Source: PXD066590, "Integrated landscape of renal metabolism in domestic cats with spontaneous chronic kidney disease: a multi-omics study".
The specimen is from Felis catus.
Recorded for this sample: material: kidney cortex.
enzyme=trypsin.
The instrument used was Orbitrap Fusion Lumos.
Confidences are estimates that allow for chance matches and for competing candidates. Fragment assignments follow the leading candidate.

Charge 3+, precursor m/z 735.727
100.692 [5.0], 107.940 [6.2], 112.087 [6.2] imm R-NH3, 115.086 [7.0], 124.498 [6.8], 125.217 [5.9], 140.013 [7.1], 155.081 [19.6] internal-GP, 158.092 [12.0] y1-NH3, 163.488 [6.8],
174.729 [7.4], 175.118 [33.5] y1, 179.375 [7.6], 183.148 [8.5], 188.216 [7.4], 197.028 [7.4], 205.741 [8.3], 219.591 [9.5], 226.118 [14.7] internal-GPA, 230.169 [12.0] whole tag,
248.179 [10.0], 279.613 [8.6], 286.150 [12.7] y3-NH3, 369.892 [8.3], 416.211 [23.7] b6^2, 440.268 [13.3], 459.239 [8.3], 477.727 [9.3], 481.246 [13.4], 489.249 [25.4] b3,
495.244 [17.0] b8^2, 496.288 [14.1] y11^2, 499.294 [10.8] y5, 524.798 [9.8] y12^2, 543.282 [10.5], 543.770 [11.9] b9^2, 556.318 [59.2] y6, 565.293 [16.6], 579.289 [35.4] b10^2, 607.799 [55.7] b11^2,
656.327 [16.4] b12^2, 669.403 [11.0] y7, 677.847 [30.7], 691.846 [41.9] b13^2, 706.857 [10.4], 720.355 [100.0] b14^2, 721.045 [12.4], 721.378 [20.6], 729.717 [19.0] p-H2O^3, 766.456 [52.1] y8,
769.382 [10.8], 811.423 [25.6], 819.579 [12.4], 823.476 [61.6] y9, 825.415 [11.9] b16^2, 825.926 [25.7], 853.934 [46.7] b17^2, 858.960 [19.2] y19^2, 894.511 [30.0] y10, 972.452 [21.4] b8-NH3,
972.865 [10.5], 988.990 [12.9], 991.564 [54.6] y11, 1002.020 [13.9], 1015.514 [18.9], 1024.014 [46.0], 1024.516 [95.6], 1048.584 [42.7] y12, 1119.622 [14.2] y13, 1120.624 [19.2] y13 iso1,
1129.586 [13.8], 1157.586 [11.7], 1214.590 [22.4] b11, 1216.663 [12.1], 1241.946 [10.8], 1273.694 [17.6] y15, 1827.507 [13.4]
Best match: (tmt)-SGDRGETGPAGPAGPIGPVGAR
Estimated confidence: 99%
PTMs: a TMT 6/10/11-plex tag on the N-terminus | Calculated mass: 2204.1501 Da | Explained intensity: 62% | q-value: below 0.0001 | Protein match: Collagen type I alpha 1 chain (COL1A1, A0ABI7YWL3) | Species: Felis catus | Precursor neutral mass: 2204.159 Da | Order not shown by the fragments: S1-D3, R4-E6, P18-A21